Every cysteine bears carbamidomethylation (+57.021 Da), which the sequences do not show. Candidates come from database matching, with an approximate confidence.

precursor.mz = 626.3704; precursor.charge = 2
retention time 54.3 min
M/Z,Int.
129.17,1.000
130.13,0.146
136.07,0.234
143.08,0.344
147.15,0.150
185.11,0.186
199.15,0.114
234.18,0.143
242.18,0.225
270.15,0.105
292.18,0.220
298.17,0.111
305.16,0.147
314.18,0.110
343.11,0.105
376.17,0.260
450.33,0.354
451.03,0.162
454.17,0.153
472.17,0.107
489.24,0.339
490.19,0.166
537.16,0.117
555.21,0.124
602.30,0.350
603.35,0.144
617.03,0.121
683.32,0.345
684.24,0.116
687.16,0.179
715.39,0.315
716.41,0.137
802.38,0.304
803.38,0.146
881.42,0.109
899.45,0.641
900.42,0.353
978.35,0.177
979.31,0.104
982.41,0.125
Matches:
* IGVLATENLPPK (fairly high, 90%)
Mods: none
Chemical formula: C57H98N14O17
Calculated mass: 1250.7234 Da
Mass error: +2.2 ppm
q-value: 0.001
Source protein: Uncharacterized protein (A0A913X7I8)
Position in protein: 3280-3291
Organism: Exaiptasia diaphana
Order taken from the database: I1-V3, L4-T6, E7-P11
Fragment annotation:
147.15  y1+
982.41  y9+
270.15  b3+
555.21  b6+
129.17  y1-H2O+
537.16  b6-H2O+
143.08  a2+
242.18  a3+
454.17  y4+ or b5+

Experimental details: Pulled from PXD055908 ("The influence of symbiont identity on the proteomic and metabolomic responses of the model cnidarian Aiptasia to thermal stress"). The sample material stems from Exaiptasia diaphana. The study asks how the identity of the dinoflagellate symbiont (native Breviolum minutum versus non-native Symbiodinium microadriaticum or Durusdinium trenchii) shapes the host proteome and metabolome response of the anemone Aiptasia to heat stress. Inoculated anemones were kept at control temperature or ramped to 32 °C, with 5 replicate jars per symbiont and temperature, and the host fraction was analysed. Experimental condition: material: host tissue fraction (symbionts removed). Proteins were digested with trypsin. Peptides were fragmented with HCD and the spectra were recorded on Orbitrap Fusion Lumos. MS2 resolution: low (0.5 m/z tolerance).